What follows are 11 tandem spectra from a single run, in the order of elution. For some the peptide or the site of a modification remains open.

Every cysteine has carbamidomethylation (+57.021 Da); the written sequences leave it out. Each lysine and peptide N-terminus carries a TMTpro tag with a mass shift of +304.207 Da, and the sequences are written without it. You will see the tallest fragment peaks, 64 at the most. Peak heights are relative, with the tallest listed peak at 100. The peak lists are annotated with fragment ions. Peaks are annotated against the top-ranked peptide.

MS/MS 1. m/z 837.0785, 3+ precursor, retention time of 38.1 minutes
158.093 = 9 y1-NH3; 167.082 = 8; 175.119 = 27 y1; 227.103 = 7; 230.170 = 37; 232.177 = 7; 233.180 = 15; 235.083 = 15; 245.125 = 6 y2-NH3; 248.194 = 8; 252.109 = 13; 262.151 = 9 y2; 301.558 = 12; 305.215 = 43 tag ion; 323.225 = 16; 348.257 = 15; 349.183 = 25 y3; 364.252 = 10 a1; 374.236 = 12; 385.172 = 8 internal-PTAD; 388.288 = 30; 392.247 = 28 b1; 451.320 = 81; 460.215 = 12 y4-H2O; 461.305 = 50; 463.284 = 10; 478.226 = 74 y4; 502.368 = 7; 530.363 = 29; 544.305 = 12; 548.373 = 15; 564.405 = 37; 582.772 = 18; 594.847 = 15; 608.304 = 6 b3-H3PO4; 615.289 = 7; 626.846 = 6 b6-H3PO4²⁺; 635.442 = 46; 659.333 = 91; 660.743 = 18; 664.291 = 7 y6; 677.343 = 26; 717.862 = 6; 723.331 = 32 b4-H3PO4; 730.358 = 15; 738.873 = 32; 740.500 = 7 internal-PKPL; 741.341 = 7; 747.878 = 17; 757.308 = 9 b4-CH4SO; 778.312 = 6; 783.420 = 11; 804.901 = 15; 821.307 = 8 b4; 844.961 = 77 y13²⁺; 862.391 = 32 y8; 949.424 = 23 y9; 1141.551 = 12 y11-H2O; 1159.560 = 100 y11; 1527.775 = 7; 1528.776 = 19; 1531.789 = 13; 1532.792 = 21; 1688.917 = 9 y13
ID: SM[+15.9949]S[+79.9663]DPKPLSPTADESSR (confidence 90%) / S[+79.9663]M[+15.9949]SDPKPLSPTADESSR (confidence 10%)
Modified residues: oxidation on M2 and phosphorylation on S3 | Monoisotopic mass: 2508.2064 Da

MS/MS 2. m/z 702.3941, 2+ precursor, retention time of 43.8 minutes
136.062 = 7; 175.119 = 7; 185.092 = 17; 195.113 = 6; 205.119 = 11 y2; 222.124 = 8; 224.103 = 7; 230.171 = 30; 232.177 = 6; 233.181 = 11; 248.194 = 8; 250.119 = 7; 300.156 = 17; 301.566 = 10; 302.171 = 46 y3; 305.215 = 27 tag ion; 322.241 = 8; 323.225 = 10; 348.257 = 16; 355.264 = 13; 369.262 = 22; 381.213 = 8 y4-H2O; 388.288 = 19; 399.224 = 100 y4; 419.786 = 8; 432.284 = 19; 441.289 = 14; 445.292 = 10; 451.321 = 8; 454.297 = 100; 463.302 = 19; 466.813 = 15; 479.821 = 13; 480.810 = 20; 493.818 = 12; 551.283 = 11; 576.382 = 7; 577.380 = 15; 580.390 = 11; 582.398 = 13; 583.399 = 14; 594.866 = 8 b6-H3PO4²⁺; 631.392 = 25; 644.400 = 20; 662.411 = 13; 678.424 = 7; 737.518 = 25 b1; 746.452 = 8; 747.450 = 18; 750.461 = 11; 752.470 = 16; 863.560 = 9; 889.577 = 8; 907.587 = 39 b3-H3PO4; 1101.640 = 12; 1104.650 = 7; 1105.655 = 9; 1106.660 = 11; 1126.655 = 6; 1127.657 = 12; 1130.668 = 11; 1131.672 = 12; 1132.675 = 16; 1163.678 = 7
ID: KTS[+79.9663]PPSV (confidence 99%)
Modified residues: phosphorylation on S3 | Monoisotopic mass: 1402.7718 Da

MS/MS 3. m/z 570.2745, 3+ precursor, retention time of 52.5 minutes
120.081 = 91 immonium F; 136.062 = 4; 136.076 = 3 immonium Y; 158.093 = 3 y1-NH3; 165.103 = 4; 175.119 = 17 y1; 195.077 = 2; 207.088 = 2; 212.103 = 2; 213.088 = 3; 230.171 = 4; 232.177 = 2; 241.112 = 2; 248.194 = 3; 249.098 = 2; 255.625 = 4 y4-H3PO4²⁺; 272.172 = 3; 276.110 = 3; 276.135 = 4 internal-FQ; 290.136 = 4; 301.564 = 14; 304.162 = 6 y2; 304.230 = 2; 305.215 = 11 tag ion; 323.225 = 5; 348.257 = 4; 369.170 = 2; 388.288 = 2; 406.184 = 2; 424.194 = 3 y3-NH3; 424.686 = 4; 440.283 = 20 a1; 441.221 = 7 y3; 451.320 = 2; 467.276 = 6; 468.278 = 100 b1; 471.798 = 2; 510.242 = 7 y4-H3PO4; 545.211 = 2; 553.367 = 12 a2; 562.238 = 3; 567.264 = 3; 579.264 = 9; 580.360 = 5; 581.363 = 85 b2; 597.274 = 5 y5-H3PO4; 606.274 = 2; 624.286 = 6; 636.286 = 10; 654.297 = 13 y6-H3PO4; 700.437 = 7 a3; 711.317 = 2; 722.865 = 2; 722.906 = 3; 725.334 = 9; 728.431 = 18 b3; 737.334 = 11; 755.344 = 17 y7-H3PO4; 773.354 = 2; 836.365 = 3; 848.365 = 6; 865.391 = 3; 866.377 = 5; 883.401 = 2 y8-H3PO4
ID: YLFQTGSS[+79.9663]HER (confidence 95%)
Modified residues: phosphorylation on S8 | Monoisotopic mass: 1707.7942 Da

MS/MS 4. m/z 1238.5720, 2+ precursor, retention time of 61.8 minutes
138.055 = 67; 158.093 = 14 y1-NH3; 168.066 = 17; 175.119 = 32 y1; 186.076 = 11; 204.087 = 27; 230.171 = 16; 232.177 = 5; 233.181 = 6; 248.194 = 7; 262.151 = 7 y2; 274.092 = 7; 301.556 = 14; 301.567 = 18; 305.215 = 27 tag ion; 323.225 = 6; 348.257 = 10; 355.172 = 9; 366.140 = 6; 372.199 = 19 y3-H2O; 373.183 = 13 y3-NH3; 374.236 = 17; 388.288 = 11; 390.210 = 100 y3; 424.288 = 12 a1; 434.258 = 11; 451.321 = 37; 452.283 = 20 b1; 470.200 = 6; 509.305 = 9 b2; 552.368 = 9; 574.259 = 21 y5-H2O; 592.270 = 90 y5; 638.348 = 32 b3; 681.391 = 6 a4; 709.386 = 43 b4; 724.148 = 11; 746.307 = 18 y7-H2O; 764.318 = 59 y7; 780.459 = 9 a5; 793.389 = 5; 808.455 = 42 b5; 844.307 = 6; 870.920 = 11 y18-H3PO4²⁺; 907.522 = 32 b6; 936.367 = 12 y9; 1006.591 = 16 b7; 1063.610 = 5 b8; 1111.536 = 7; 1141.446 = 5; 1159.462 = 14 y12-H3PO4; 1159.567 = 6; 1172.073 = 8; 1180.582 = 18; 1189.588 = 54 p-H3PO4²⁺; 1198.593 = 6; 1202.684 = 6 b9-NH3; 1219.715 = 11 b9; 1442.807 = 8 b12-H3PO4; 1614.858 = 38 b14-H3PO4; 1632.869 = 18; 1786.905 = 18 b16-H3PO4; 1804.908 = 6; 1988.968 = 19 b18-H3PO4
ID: FGEAVVVGRPGS[+79.9663]GDGDSDQSR (confidence 99%)
Modified residues: phosphorylation on S12 | Monoisotopic mass: 2475.1352 Da

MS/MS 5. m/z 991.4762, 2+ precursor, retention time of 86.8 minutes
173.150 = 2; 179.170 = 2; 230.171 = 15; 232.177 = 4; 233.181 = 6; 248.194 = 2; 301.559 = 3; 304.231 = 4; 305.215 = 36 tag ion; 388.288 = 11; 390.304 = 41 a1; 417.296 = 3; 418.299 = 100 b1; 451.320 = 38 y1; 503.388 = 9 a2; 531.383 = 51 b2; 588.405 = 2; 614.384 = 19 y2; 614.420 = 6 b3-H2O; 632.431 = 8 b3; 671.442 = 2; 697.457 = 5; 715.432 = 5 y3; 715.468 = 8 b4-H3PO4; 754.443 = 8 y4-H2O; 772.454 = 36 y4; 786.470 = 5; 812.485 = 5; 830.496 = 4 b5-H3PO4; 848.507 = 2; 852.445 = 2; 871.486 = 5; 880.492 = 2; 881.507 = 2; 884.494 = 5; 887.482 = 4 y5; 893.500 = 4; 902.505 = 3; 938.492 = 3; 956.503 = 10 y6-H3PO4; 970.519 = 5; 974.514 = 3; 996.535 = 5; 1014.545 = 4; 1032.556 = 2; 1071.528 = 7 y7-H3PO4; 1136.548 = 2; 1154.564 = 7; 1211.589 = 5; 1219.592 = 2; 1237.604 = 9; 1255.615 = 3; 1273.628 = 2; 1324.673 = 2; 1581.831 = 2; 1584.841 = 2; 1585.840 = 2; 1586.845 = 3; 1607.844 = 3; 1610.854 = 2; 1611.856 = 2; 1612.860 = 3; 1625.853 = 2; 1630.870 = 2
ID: LITT[+79.9663]DS[+79.9663]DGTYK (confidence 95%)
Modified residues: phosphorylation on T4 and phosphorylation on S6 | Monoisotopic mass: 1980.9344 Da

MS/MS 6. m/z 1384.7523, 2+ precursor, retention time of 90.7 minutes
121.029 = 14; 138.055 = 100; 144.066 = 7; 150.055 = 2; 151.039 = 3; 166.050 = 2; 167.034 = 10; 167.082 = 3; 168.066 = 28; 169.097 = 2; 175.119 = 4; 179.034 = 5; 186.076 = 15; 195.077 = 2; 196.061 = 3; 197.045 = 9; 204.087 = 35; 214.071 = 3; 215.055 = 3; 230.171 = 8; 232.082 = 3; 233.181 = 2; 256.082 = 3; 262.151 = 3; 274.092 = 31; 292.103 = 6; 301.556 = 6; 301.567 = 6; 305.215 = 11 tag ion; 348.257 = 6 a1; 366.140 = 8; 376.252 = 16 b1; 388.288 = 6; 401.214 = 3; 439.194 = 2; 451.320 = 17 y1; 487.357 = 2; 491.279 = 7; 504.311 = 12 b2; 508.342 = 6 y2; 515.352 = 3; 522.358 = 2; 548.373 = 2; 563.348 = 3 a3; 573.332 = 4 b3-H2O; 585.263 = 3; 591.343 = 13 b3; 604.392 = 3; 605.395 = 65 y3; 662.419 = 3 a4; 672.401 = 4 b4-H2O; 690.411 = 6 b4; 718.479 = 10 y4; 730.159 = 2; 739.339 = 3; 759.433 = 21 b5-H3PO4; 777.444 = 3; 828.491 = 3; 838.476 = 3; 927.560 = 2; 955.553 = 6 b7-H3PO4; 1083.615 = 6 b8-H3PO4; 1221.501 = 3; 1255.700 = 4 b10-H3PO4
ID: AQSVS[+79.9663]PVQATPSGGSAQLLPGK (confidence 70%) / AQSVSPVQAT[+79.9663]PSGGSAQLLPGK (confidence 20%) / AQSVSPVQATPSGGS[+79.9663]AQLLPGK (confidence 5%)

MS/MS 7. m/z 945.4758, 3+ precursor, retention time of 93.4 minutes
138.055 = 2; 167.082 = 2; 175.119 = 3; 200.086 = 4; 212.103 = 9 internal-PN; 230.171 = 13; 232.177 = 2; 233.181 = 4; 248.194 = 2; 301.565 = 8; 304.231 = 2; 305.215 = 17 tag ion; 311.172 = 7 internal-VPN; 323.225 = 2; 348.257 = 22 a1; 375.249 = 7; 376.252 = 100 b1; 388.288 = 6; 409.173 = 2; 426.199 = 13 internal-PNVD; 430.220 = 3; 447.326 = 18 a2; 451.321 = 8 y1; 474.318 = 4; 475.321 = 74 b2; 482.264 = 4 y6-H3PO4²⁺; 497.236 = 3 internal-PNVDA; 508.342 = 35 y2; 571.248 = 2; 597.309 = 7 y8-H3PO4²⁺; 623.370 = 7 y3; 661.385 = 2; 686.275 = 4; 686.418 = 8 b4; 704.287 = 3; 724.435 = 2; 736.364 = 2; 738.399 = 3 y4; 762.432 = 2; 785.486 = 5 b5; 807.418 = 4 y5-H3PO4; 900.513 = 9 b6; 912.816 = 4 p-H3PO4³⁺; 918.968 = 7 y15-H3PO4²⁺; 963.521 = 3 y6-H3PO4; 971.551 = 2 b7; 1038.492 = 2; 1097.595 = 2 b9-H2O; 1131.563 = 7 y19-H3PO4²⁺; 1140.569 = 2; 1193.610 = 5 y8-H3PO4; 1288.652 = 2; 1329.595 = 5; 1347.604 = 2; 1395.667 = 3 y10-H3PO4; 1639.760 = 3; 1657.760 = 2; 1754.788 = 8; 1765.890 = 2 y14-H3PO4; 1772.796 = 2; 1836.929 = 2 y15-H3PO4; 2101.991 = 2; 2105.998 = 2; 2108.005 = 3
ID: AVPNVDAGSIISDTERS[+79.9663]DDGK (confidence 98%)
Modified residues: phosphorylation on S17 | Monoisotopic mass: 2833.3992 Da

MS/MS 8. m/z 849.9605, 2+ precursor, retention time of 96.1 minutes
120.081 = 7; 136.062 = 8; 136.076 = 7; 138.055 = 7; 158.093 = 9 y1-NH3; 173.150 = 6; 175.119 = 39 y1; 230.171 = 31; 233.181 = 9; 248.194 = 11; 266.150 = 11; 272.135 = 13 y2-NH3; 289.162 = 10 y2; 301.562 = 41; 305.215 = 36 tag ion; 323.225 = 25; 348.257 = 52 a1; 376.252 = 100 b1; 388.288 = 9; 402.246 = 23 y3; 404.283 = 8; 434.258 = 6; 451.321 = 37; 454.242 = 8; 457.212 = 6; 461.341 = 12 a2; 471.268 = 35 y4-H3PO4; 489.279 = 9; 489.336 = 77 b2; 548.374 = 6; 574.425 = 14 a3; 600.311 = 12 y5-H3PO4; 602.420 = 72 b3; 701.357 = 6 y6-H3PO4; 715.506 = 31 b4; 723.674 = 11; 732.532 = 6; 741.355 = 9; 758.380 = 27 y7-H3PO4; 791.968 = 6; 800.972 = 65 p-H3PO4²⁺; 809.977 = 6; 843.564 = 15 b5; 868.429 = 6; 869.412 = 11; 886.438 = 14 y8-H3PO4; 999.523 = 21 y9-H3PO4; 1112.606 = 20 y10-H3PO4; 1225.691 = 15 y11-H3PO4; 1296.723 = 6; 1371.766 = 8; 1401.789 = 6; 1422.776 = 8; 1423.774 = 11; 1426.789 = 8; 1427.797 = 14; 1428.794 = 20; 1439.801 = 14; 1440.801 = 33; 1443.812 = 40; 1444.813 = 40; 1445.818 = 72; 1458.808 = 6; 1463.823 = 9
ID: ALLLQGTES[+79.9663]LNR (confidence 75%) / ALLLQGT[+79.9663]ESLNR (confidence 25%)

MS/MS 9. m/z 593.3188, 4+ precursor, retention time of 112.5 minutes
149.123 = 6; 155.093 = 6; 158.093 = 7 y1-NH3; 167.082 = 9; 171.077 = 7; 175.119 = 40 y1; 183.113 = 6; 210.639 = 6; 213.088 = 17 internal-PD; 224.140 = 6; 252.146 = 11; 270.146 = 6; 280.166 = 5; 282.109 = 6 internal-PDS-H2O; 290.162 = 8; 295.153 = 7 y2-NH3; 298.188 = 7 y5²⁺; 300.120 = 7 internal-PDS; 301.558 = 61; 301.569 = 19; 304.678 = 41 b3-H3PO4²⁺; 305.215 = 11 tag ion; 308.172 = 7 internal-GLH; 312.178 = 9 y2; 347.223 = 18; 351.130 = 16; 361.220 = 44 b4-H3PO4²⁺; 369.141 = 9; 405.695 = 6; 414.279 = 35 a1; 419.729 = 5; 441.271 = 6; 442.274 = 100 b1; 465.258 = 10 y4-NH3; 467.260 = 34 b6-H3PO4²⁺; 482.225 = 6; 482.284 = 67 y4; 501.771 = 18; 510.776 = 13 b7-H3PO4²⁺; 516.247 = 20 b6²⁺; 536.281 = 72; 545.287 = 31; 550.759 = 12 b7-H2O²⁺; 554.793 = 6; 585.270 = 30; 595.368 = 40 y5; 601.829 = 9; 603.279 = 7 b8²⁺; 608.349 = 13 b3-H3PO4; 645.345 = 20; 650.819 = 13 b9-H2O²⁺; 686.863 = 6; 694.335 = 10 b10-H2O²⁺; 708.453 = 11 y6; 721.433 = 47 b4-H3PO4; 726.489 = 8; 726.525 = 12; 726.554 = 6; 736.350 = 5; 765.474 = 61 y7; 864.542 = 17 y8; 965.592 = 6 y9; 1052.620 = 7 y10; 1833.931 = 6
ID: HPS[+79.9663]LPDSSLSTVGILGLHR (confidence 99%)
Modified residues: phosphorylation on S3 | Monoisotopic mass: 2369.2429 Da

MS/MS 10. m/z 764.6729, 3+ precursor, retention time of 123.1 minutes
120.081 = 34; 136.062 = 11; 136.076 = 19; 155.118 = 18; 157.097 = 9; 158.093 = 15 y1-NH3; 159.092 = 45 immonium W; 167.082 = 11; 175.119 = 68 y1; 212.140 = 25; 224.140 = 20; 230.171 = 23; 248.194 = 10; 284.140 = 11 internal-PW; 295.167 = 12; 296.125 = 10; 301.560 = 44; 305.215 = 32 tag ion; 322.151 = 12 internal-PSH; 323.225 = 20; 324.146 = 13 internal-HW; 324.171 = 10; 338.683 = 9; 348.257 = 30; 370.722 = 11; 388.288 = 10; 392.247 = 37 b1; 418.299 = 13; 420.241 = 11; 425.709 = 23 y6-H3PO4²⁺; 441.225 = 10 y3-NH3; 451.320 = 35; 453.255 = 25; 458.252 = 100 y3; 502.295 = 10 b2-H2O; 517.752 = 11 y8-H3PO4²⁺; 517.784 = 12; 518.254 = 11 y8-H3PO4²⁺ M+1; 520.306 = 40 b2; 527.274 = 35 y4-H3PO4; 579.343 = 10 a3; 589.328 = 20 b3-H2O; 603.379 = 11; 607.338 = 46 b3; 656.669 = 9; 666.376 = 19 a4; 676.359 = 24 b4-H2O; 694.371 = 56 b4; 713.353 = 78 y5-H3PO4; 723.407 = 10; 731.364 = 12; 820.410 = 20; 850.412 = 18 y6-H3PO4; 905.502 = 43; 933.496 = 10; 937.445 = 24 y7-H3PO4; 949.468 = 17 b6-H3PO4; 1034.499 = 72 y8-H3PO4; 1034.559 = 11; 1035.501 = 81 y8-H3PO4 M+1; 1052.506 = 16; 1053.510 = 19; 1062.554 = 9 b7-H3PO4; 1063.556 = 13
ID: SQSSWS[+79.9663]LPSHWS[+79.9663]PWR (confidence 95%)
Modified residues: phosphorylation on S6 and phosphorylation on S12 | Monoisotopic mass: 2290.9887 Da

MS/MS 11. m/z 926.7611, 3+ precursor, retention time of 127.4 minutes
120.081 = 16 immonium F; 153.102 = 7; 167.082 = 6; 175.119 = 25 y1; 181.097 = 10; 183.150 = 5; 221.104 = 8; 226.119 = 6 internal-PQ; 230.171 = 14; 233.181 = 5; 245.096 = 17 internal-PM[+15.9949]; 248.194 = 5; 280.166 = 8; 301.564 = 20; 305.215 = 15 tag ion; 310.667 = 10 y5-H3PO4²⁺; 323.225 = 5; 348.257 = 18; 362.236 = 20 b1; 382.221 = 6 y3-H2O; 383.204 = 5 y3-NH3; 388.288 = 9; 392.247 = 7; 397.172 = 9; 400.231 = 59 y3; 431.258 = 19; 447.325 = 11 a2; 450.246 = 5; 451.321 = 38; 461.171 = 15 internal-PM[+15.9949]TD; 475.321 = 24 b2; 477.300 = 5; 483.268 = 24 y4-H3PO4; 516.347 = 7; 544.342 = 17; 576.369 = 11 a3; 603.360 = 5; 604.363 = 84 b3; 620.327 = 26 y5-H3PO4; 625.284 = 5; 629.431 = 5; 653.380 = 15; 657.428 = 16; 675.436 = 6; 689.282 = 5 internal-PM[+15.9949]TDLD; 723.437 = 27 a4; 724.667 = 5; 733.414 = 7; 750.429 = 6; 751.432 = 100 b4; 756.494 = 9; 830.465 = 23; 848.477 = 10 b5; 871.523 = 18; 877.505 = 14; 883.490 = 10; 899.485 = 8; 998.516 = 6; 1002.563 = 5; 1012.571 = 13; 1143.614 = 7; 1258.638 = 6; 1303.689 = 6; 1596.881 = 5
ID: GLEFPM[+15.9949]TDLDMLS[+79.9663]PIHT[+79.9663]PQR (confidence 85%)
Modified residues: oxidation on M6, phosphorylation on S13 and phosphorylation on T17 | Monoisotopic mass: 2777.2531 Da

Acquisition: Organism(s): Mus musculus. Peptides were produced with trypsin as the protease. Spectra were recorded on Q Exactive HF using HCD fragmentation.